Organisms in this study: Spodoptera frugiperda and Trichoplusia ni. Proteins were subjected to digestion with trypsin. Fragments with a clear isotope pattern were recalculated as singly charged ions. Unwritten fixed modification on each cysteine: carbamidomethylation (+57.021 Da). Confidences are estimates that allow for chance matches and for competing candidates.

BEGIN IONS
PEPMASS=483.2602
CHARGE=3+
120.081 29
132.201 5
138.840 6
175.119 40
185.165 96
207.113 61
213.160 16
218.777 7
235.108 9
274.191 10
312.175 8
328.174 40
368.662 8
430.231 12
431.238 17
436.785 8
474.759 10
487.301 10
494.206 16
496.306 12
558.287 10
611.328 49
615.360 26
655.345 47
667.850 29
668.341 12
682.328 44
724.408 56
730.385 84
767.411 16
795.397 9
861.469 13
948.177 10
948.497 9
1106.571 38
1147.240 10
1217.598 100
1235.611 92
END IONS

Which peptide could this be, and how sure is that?
LVESASHIDAIHR (prob. 99%)

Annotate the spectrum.
  175.12 y1+
  185.17 a2+
  213.16 b2+
  312.18 y2+
  431.24 y7++
  474.76 y8++
  496.31 y4+
  611.33 y5+
  667.85 y12++
  724.41 y6+
  861.47 y7+
  948.50 y8+
  1106.57 y10+
  1217.60 y11-H2O+
  1235.61 y11+

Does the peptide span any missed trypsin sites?
No, none.

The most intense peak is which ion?
The ion y11-H2O+ gives the peak at m/z 1217.598; it corresponds to the last 11 residues (ESASHIDAIHR), charge 1+ after loss of water.